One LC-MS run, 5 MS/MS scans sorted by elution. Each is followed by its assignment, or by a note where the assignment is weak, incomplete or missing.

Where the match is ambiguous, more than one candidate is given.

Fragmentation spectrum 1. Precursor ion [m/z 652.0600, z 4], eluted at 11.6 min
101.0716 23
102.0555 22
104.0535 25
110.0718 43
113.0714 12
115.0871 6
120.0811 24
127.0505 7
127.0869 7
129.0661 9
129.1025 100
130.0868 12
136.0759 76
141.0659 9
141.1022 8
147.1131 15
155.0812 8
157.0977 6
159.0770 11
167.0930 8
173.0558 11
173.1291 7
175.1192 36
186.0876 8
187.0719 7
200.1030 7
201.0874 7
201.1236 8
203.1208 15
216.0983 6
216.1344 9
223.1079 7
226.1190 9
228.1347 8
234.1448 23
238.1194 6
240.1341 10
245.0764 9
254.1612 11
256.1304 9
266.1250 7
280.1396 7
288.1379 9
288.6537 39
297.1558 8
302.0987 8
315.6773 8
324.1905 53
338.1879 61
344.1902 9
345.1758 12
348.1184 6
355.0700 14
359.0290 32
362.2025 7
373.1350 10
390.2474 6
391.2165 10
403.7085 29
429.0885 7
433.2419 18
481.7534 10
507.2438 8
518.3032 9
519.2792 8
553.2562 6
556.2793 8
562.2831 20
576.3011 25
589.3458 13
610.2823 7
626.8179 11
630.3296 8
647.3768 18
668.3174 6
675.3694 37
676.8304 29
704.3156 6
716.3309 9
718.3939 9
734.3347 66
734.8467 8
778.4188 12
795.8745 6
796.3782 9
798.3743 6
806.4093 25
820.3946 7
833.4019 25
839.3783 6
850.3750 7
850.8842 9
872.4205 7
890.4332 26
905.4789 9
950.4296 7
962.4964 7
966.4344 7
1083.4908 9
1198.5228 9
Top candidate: PRHQGVMVGMGQ(+0.98)KDSYVGDEAQSK 0.75; alternatively PRHQGVMVGMGQKDSYVGDEAQSK picked at isotope +1 0.20
The 1 Da shift has two readings: isotope or deamidation.
Peak identities, taking the likeliest candidate: 101.0716 -> Imm-Q; 102.0555 -> Imm-E; 104.0535 -> Imm-M; 110.0718 -> Imm-H; 129.1025 -> y1-H2O; 130.0868 -> y1-NH3; 136.0759 -> Imm-Y; 147.1131 -> y1; 157.0977 -> GV internal; 159.0770 -> GQ(+0.98)-CO internal; 173.0558 -> GD internal; 186.0876 -> QG internal; 187.0719 -> GQ(+0.98) internal; 200.1030 -> AQ internal; 201.0874 -> EA internal; 216.0983 -> QS internal; 216.1344 -> y2-H2O; 234.1448 -> y2; 245.0764 -> DE internal; 254.1612 -> b2; 266.1250 -> HQ internal; 280.1396 -> b5-NH3^2+; 288.1379 -> GVM internal; 288.6537 -> b5^2+; 302.0987 -> GDE internal; 338.1879 -> b6^2+; 344.1902 -> y3-H2O; 345.1758 -> y3-NH3; 362.2025 -> y3; 373.1350 -> GDEA internal; 391.2165 -> b3; 403.7085 -> b7^2+; 433.2419 -> y4; 481.7534 -> b9^2+; 519.2792 -> b4; 562.2831 -> y5; 576.3011 -> b5; 647.3768 -> a6; 675.3694 -> b6; 734.3347 -> y7; 778.4188 -> a7; 796.3782 -> b15-H2O^2+; 806.4093 -> b7; 833.4019 -> y8; 905.4789 -> b8; 962.4964 -> b9; 1083.4908 -> y10; 1198.5228 -> y11

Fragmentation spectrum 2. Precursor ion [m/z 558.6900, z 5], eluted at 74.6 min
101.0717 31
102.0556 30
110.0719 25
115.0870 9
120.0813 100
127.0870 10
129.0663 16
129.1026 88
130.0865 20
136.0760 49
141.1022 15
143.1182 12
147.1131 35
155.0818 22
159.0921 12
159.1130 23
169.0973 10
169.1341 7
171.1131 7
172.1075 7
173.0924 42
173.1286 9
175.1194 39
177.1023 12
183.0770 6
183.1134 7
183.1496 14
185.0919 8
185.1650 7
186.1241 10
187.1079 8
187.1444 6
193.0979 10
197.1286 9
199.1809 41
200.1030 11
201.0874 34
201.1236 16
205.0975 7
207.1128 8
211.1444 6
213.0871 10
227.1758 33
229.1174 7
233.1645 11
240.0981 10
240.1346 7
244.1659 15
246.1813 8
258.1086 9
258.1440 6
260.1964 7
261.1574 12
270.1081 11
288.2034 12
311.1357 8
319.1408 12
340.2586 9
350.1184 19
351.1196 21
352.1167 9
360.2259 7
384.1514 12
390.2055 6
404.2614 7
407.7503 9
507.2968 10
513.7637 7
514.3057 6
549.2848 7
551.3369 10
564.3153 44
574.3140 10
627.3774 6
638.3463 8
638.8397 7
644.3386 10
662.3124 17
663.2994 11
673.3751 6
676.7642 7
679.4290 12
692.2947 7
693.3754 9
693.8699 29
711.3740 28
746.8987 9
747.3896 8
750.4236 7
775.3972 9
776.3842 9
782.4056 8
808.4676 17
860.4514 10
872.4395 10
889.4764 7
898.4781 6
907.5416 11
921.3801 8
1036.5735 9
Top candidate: AEAEKQLQQAQAAGAEQEVEKFTKR picked at isotope +1 0.90
Modified residues: none
Formula: C118H194N36O42
Monoisotopic mass: 2787.4151 Da
Intensity explained: 31%
Peak identities: 101.0717 -> Imm-Q; 102.0556 -> Imm-E; 120.0813 -> Imm-F; 173.0924 -> a2; 175.1194 -> y1; 183.0770 -> b2-H2O; 200.1030 -> AAG internal; 201.0874 -> b2; 240.0981 -> GAE-H2O internal; 258.1086 -> GAE internal; 404.2614 -> y3; 513.7637 -> b9^2+; 549.2848 -> b10^2+; 551.3369 -> y4; 574.3140 -> y9-NH3^2+; 638.3463 -> y10-H2O^2+; 638.8397 -> y10-NH3^2+; 679.4290 -> y5; 711.3740 -> y12^2+; 746.8987 -> y13^2+; 782.4056 -> y14^2+; 808.4676 -> y6; 898.4781 -> b8; 907.5416 -> y7; 1036.5735 -> y8

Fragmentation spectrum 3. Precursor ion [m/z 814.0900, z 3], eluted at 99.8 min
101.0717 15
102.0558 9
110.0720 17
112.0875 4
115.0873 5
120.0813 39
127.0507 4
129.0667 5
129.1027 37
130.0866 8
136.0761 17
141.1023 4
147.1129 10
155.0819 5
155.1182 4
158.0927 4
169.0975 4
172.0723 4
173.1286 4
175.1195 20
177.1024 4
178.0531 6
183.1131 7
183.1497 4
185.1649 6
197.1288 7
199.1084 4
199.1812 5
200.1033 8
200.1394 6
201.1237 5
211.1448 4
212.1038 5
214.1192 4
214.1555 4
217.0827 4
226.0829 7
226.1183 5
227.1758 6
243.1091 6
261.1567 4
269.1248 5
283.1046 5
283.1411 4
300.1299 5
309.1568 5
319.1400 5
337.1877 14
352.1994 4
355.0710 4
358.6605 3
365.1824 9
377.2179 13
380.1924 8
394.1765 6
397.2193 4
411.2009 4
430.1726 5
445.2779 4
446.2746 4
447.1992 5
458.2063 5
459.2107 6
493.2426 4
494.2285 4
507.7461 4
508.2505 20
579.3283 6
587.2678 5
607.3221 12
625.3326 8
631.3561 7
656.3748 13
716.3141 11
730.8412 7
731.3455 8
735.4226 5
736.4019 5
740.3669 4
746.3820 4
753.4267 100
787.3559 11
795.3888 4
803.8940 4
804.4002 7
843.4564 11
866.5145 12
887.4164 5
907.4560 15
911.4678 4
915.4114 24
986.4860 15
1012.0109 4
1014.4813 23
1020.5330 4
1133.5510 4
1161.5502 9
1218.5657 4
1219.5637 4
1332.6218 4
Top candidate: RAAC(+57.02)QEAQVFGNQLIPPNAQVK picked at isotope +1 0.90
Modified residues: carbamidomethylation on C4
Formula: C105H171N33O32S
Monoisotopic mass: 2438.2489 Da
Intensity explained: 59%
Peak identities: 101.0717 -> Imm-Q; 102.0558 -> Imm-E; 112.0875 -> Imm-R-NH3; 120.0813 -> Imm-F; 129.1027 -> y1-H2O; 130.0866 -> y1-NH3; 147.1129 -> y1; 283.1411 -> PNA internal; 300.1299 -> GNQ internal; 309.1568 -> PPN internal; 319.1400 -> FGN internal; 358.6605 -> b6^2+; 377.2179 -> y7^2+; 380.1924 -> PPNA internal; 394.1765 -> b7^2+; 411.2009 -> PNAQ internal; 445.2779 -> y4; 447.1992 -> FGNQ internal; 458.2063 -> b8^2+; 459.2107 -> b4; 507.7461 -> b9^2+; 508.2505 -> PPNAQ internal; 587.2678 -> b5; 607.3221 -> PPNAQV internal; 631.3561 -> y12-NH3^2+; 656.3748 -> y6; 716.3141 -> b6; 730.8412 -> b13^2+; 731.3455 -> b13^2+ iso1; 736.4019 -> y7-NH3; 753.4267 -> y7; 787.3559 -> b7; 866.5145 -> y8; 887.4164 -> a8; 915.4114 -> b8; 986.4860 -> a9; 1014.4813 -> b9; 1133.5510 -> y21-NH3^2+; 1161.5502 -> b10; 1218.5657 -> b11; 1219.5637 -> b11 iso1; 1332.6218 -> b12

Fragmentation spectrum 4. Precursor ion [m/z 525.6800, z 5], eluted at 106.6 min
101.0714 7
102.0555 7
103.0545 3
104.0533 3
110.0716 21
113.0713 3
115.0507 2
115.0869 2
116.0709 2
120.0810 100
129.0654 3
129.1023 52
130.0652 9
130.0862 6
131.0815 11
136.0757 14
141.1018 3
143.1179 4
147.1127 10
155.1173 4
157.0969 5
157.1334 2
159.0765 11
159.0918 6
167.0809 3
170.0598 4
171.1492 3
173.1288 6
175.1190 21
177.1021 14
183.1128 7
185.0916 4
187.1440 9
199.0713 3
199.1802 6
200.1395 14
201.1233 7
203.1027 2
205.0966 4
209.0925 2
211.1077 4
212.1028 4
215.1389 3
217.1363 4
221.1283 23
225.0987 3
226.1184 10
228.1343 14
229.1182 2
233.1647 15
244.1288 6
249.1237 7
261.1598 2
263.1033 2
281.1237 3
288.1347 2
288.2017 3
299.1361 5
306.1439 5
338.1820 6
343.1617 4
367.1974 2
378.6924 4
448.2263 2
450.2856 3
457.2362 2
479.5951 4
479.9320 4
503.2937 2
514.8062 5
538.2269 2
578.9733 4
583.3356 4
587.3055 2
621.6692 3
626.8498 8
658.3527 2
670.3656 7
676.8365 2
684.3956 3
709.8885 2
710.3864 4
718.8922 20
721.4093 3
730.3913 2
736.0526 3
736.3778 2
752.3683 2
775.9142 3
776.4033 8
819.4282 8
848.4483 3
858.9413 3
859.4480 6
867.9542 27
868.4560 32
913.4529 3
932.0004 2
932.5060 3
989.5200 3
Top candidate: TGFINLDKPSNPSSHEVVAWIRR picked at isotope +1 0.75; alternatively TGFIN(+0.98)LDKPSNPSSHEVVAWIRR 0.15
The 1 Da shift has two readings: isotope or deamidation.
Peak identities, taking the likeliest candidate: 102.0555 -> Imm-E; 110.0716 -> Imm-H; 120.0810 -> Imm-F; 131.0815 -> a2; 157.0969 -> PS-CO internal; 159.0765 -> b2; 159.0918 -> Imm-W; 167.0809 -> PS-H2O internal; 175.1190 -> y1; 177.1021 -> GF-CO internal; 185.0916 -> PS internal; 200.1395 -> IN-CO internal; 201.1233 -> LD-CO internal; 205.0966 -> GF internal; 212.1028 -> NP internal; 225.0987 -> SH internal; 228.1343 -> IN internal; 229.1182 -> LD internal; 233.1647 -> FI-CO internal; 244.1288 -> DK internal; 261.1598 -> FI internal; 281.1237 -> PSN-H2O internal; 288.1347 -> b3-H2O; 299.1361 -> PSN internal; 306.1439 -> b3; 343.1617 -> NLD internal; 450.2856 -> y7^2+; 479.5951 -> y12^3+; 479.9320 -> y12^3+ iso1; 514.8062 -> y8^2+; 538.2269 -> PSSHE internal; 578.9733 -> y15^3+; 583.3356 -> y9^2+; 621.6692 -> y16^3+; 626.8498 -> y10^2+; 670.3656 -> y11^2+; 684.3956 -> y5-NH3; 709.8885 -> y12-H2O^2+; 710.3864 -> y12-NH3^2+; 718.8922 -> y12^2+; 775.9142 -> y13^2+; 819.4282 -> y14^2+; 858.9413 -> y15-H2O^2+; 859.4480 -> y15-NH3^2+; 867.9542 -> y15^2+; 868.4560 -> y15^2+ iso1; 932.0004 -> y16^2+; 932.5060 -> y16^2+ iso1; 989.5200 -> y17^2+

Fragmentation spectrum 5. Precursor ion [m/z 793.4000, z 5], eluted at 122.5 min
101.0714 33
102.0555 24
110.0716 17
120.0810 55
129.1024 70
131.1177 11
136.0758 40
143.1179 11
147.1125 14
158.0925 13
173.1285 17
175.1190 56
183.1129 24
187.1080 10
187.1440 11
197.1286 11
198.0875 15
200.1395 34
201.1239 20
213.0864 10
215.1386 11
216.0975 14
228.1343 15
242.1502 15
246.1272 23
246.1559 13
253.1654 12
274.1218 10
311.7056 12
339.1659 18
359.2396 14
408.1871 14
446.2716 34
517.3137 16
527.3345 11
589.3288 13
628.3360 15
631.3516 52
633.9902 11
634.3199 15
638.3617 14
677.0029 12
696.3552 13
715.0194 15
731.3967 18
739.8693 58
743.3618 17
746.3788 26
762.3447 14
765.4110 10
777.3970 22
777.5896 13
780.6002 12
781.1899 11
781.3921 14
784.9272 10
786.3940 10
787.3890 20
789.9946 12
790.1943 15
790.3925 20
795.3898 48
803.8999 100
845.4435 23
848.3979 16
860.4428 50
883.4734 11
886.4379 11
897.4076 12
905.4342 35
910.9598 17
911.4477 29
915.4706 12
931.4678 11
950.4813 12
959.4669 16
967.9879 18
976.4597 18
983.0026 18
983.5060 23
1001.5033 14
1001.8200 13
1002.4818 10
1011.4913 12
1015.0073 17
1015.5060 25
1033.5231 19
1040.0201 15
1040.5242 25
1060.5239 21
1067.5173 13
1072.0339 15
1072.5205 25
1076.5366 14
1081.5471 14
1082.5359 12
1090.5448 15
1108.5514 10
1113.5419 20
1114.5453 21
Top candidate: LREKLQEEM(+15.99)LQREEAENTLQSFRQDVDNASLAR 0.99
Modified residues: oxidation on M9
Formula: C164H272N52O60S
Monoisotopic mass: 3961.9552 Da
Mass error: +2.1 ppm
Intensity explained: 53%
Peak identities: 101.0714 -> Imm-Q; 102.0555 -> Imm-E; 120.0810 -> Imm-F; 158.0925 -> y1-NH3; 173.1285 -> SL-CO internal; 175.1190 -> y1; 183.1129 -> SL-H2O internal; 187.1440 -> TL-CO internal; 197.1286 -> TL-H2O internal; 198.0875 -> NT-H2O internal; 201.1239 -> SL internal; 215.1386 -> TL internal; 216.0975 -> NT internal; 242.1502 -> LQ internal; 246.1559 -> y2; 253.1654 -> b2-NH3; 311.7056 -> b5-H2O^2+; 359.2396 -> y3; 446.2716 -> y4; 517.3137 -> y5; 527.3345 -> b4; 631.3516 -> y6; 633.9902 -> b15^3+; 634.3199 -> b15^3+ iso1; 677.0029 -> b16^3+; 696.3552 -> y12^2+; 715.0194 -> b17^3+; 739.8693 -> y13^2+; 746.3788 -> y7; 780.6002 -> p-CH4SO^5+; 786.3940 -> b19^3+; 789.9946 -> p-NH3^5+; 790.1943 -> p-NH3^5+ iso1; 790.3925 -> p-NH3^5+ iso2; 795.3898 -> y14-NH3^2+; 803.8999 -> y14^2+; 845.4435 -> y8; 860.4428 -> y15^2+; 910.9598 -> y16^2+; 950.4813 -> b15^2+; 959.4669 -> y17-NH3^2+; 967.9879 -> y17^2+; 1015.0073 -> b16^2+; 1015.5060 -> b16^2+ iso1; 1072.0339 -> b17^2+; 1113.5419 -> b18-H2O^2+

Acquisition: The sample was sourced from Homo sapiens. Proteins were subjected to digestion with trypsin. Frag. method: HCD.